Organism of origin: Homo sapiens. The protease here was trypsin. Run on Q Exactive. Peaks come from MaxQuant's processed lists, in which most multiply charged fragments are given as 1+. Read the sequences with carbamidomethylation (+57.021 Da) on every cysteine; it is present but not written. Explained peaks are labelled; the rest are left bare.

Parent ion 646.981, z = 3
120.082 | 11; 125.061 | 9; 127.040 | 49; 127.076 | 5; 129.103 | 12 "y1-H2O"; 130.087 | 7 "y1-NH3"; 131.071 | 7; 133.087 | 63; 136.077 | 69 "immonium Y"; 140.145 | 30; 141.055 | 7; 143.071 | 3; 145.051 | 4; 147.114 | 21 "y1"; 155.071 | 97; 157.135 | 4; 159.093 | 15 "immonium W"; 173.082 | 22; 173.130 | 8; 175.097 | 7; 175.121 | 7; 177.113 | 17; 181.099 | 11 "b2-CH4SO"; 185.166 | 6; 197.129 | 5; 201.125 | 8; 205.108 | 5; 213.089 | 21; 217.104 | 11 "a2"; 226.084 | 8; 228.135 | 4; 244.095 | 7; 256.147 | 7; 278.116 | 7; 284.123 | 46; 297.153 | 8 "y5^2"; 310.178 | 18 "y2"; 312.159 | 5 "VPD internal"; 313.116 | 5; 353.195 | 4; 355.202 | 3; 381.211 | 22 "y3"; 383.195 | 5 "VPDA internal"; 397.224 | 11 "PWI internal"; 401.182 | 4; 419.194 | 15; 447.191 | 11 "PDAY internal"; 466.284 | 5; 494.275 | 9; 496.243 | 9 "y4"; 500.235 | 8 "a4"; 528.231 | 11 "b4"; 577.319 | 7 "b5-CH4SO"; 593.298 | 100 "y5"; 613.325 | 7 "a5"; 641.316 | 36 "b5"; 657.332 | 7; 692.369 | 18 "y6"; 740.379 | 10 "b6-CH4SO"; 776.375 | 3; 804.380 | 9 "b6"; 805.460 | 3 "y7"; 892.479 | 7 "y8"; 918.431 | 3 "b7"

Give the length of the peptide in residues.
16 residues long.

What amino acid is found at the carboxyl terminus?
K = lysine.

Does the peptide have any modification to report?
Yes, list oxidation on M1.

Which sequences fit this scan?
M[+15.9949]PPWIYNESLVPDAYK, probability 0.98